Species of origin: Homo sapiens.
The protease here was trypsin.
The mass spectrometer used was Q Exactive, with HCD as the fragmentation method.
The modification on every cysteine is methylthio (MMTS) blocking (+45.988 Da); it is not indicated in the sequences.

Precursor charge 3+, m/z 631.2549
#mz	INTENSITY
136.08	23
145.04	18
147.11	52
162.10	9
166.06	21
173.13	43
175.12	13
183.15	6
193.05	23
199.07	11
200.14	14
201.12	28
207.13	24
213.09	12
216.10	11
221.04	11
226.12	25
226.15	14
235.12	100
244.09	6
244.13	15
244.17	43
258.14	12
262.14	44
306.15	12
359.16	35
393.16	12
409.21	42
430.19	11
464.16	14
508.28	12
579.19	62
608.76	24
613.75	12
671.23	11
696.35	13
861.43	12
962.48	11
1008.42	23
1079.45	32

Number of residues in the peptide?
It has 16 residues.

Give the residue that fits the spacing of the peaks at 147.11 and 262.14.
Taking the difference yields 115.03, in agreement with aspartate (D), residue mass 115.03.

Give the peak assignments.
147.11,y_1 +K
262.14,y_2 +D
409.21,y_3 +F
508.28,y_4 +V
696.35,y_6 +ST
1008.42,y_8 +CY
1079.45,y_9 +A
608.76,y_10^2 +H
221.04,b_2 +CA
464.16,b_4 +KD
579.19,b_5 +D
244.13,y_2-H2O
193.05,a_2
173.13,int(TV-CO)
200.14,int(AK)
201.12,int(TV)
207.13,int(PH-CO)
213.09,int(DP)
235.12,int(PH)
306.15,int(PHA)
359.16,int(KDD)
430.19,int(AKDD)
136.08,imm. Y

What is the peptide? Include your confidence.
CAKDDPHACYSTVFDK
Conf.: high, 99%

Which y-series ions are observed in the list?
y1, y2, y3, y4, y6, y8, y9 and y10.

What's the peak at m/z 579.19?
Assignment for m/z 579.19: b_5, i.e. the first 5 residues (CAKDD), charge 1+.

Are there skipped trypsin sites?
1, located after K3.